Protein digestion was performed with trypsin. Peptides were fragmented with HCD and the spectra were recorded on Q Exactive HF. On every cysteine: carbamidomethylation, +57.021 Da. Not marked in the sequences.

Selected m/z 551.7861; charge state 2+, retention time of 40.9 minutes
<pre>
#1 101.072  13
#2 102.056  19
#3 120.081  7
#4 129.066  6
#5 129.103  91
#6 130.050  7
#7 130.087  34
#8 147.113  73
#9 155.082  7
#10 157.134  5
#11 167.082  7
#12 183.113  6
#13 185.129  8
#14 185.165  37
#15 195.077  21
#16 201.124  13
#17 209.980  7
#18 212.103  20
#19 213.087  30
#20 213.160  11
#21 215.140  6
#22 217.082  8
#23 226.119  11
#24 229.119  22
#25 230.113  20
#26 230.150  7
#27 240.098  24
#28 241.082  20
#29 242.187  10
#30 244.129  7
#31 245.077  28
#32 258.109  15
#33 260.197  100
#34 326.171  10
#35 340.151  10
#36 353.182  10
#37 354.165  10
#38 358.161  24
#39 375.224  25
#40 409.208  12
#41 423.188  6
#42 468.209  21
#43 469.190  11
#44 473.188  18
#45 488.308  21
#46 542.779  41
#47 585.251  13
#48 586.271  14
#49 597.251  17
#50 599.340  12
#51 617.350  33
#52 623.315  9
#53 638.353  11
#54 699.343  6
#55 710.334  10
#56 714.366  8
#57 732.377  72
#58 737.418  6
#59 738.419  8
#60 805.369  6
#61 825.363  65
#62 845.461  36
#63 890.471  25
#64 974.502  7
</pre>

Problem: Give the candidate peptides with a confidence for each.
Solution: QELDELDLK
ID confidence: very strong

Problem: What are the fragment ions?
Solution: 101.072 = a1, 102.056 = immonium E, 129.103 = y1-H2O, 130.087 = y1-NH3, 147.113 = y1, 201.124 = internal-LD-CO, 217.082 = internal-DE-CO, 229.119 = internal-LD, 230.113 = a2, 240.098 = b2-H2O, 241.082 = b2-NH3, 242.187 = y2-H2O, 245.077 = internal-DE, 258.109 = b2, 260.197 = y2, 340.151 = internal-ELD-H2O, 353.182 = b3-H2O, 354.165 = b3-NH3, 358.161 = internal-ELD, 375.224 = y3, 468.209 = b4-H2O, 469.190 = b4-NH3, 473.188 = internal-DELD, 488.308 = y4, 542.779 = p-H2O(2+), 597.251 = b5-H2O, 599.340 = y5-H2O, 617.350 = y5, 710.334 = b6-H2O, 714.366 = y6-H2O, 732.377 = y6, 825.363 = b7-H2O, 845.461 = y7, 974.502 = y8

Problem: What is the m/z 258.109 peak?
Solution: That peak, m/z 258.109, is b2: the first 2 residues (QE), charge 1+.